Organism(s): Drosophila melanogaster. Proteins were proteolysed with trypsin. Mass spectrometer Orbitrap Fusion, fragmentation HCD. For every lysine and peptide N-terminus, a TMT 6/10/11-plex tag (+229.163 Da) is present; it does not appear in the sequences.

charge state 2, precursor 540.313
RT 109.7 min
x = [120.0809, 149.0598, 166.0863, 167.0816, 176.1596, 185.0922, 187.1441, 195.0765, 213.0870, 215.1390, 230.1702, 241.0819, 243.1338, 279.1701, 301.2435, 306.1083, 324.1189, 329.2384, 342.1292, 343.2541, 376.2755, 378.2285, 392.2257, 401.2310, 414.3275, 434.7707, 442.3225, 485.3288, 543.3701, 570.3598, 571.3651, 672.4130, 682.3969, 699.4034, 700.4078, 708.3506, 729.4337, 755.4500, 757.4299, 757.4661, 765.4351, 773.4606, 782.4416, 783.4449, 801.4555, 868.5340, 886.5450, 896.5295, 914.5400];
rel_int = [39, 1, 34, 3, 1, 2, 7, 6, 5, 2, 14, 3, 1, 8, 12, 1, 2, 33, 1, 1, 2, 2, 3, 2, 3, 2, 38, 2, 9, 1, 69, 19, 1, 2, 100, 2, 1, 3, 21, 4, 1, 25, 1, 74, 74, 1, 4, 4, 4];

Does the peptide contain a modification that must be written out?
Nope.

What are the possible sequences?
#1 VLEETLF - 98%

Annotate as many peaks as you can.
120.0809 (immonium F) | 166.0863 (y1) | 187.1441 (internal TL-CO) | 215.1390 (internal TL) | 230.1702 (whole tag) | 243.1338 (internal LE) | 279.1701 (y2) | 301.2435 (a1) | 329.2384 (b1) | 414.3275 (a2) | 442.3225 (b2) | 543.3701 (a3) | 571.3651 (b3) | 672.4130 (a4) | 682.3969 (b4-H2O) | 700.4078 (b4) | 773.4606 (a5) | 783.4449 (b5-H2O) | 801.4555 (b5) | 886.5450 (a6) | 896.5295 (b6-H2O) | 914.5400 (b6)

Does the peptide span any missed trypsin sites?
No site was missed.

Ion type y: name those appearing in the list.
y1 and y2.